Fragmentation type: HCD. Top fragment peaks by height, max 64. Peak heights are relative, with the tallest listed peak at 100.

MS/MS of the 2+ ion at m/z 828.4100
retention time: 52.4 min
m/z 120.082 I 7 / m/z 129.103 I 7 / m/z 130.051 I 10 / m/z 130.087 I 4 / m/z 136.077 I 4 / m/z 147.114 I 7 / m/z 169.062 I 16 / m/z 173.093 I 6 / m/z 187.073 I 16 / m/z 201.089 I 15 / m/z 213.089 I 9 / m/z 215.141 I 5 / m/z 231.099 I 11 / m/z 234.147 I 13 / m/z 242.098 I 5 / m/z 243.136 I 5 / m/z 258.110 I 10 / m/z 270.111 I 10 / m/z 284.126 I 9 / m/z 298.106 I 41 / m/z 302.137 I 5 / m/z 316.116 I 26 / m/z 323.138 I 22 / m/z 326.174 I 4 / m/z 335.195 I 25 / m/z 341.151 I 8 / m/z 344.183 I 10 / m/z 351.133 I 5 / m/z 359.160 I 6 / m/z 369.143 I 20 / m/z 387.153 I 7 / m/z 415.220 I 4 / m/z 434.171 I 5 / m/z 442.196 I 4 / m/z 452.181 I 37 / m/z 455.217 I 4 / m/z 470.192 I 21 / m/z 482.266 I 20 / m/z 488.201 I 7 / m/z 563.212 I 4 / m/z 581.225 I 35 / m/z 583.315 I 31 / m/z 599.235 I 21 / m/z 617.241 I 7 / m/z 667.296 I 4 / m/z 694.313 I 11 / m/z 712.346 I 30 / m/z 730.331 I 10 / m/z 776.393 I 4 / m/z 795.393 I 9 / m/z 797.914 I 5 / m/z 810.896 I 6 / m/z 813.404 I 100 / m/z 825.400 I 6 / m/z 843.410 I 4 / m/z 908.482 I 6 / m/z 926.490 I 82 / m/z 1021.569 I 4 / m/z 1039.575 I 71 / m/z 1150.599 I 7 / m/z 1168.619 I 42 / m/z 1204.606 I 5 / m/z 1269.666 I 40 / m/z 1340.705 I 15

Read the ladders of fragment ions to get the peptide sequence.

Precursor record: m/z 828.4100 | charge 2+ | neutral mass 1654.805 Da.

y ladder from the C-terminus, baseline water + proton = 19.018:
y1 147.114: +128.096 = K
y2 234.147: +87.033 = S
y3 335.195: +101.048 = T
y4 482.266: +147.071 = F
y5 583.315: +101.049 = T
y7 813.404: +230.089 = possibly E + T, or M + V (order not shown)
y8 926.490: +113.086 = L/I
y9 1039.575: +113.085 = L/I
y10 1168.619: +129.044 = E
y11 1269.666: +101.047 = T
y12 1340.705: +71.039 = A
From: last y ion; to: whole peptide (MH+); difference: 315.11 = possibly E + W (order not shown)

b series | from N-terminus | start H+ (1.007):
b? 187.073: +186.066 = possibly W, or A + D, or E + G (order not shown)
b? 316.116: +129.043 = E
b? 387.153: +71.037 = A
b? 488.201: +101.048 = T
b? 617.241: +129.040 = E
b? 730.331: +113.090 = L/I
b? 843.410: +113.079 = L/I

These steps get as far as [186.066 Da]EATELL[230.089 Da]TFTSK, leaving the gaps open. Leu and Ile weigh the same, so both are written L.

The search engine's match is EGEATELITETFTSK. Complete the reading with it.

EG accounts for the 186.066 gap (calc. 186.064).
TE accounts for the 230.089 gap (calc. 230.090).
Its calculated mass is 1654.794 Da, and the precursor gives 1654.805.

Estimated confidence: confident, 99%
Peak identities:
m/z 120.08: Imm-F
m/z 129.10: y1-H2O
m/z 130.09: y1-NH3
m/z 147.11: y1
m/z 169.06: b2-H2O
m/z 173.09: int AT
m/z 187.07: b2
m/z 201.09: int EA
m/z 213.09: int TE-H2O
m/z 215.14: int IT
m/z 231.10: int TE
m/z 234.15: y2
m/z 243.14: int EL
m/z 258.11: int GEA
m/z 284.13: int EAT-H2O
m/z 298.11: b3-H2O
m/z 302.14: int EAT
m/z 316.12: b3
m/z 326.17: int TEL-H2O
m/z 335.20: y3
m/z 344.18: int TEL
m/z 359.16: a4
m/z 369.14: b4-H2O
m/z 387.15: b4
m/z 415.22: int ATEL
m/z 470.19: b5-H2O
m/z 482.27: y4
m/z 488.20: b5
m/z 583.32: y5
m/z 599.24: b6-H2O
m/z 617.24: b6
m/z 730.33: b7
m/z 795.39: y7-H2O
m/z 813.40: y7
m/z 825.40: b8-H2O
m/z 843.41: b8
m/z 908.48: y8-H2O
m/z 926.49: y8
m/z 1021.57: y9-H2O
m/z 1039.58: y9
m/z 1150.60: y10-H2O
m/z 1168.62: y10
m/z 1269.67: y11
m/z 1340.71: y12